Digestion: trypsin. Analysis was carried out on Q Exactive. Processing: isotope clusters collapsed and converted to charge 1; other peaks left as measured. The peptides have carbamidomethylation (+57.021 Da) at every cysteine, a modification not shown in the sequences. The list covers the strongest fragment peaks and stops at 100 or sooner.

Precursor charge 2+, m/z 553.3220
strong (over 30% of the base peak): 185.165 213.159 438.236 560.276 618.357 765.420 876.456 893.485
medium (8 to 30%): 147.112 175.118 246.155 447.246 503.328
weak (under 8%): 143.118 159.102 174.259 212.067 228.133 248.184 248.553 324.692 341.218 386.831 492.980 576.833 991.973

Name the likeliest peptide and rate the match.
LVQFDSLRK
Reliability: secure, 99%

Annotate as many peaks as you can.
y1 147.11 | y4 503.33 | y5 618.36 | y6 765.42 | y7 893.49 | y7 2+ 447.25 | b2 213.16 | b3 341.22 | y7-NH3 876.46 | y7-H2O 2+ 438.24 | a2 185.17 | VQ internal 228.13

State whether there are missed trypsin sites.
Cleavage was missed after R8, for a total of 1.

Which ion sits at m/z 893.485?
Ion: y7. m/z: 893.485. Corresponds to the last 7 residues (QFDSLRK), charge 1+.

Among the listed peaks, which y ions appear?
y1, y4, y5, y6 and y7.

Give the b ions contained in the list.
b2 and b3.